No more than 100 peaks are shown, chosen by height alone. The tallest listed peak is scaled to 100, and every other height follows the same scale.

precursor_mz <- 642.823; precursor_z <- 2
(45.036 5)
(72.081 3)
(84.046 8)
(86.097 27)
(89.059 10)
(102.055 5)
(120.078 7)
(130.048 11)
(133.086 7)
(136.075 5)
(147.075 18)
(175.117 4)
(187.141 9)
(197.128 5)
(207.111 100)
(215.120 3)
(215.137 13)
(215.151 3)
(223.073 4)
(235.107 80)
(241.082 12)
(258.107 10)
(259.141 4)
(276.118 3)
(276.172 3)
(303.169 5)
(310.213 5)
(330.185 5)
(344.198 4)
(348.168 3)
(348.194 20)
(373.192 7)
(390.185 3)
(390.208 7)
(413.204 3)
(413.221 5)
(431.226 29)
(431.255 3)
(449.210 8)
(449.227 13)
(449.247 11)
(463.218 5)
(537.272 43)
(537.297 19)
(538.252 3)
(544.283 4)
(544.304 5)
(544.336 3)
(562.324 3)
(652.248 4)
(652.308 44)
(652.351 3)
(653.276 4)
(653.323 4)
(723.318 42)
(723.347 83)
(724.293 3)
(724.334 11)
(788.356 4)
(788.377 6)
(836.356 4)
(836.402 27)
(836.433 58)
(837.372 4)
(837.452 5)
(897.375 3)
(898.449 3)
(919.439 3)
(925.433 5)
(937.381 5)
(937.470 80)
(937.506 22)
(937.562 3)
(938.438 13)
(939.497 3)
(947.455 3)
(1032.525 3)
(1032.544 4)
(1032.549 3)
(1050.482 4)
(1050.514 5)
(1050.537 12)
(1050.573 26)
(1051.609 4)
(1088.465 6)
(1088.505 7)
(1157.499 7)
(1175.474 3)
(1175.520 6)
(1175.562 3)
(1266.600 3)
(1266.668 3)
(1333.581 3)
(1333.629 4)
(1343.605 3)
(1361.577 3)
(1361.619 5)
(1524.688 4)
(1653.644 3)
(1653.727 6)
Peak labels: 207.111 a2; 723.347 y6; 235.107 b2; 937.470 y8; 836.433 y7; 652.308 y5; 537.272 y4; 431.226 b4-H2O; 86.097 imm. L/I; 1050.573 y9; 348.194 b3; 215.137 LT internal; 449.247 b4; 187.141 LT-CO internal; 373.192 y3-NH3; 390.208 y3; 120.078 imm. F; 197.128 LT-H2O internal; 544.304 b5-H2O; 330.185 b3-H2O; 175.117 y1; 653.323 y5 13C; 259.141 y2-NH3; 1032.549 y9-H2O; 562.324 b5; 919.439 y8-H2O; 276.172 y2
Best candidate: SFLTLADFNTR
Match confidence: 0.99
Molecular formula: C58H89N15O18 | Calculated monoisotopic mass: 1283.6510 Da | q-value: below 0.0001 | Protein: Ornithine carbamoyltransferase (arcB, A5VIM0) | Species: Limosilactobacillus reuteri | Order not shown by the fragments: S1-F2

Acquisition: Sample conditions: organism: Lactobacillus reuteri; strain: ATCC 23272; material: cell pellet; time: 60 h growth; medium: MRS broth, anaerobic. Proteolysis: trypsin. Instrument: TripleTOF 5600.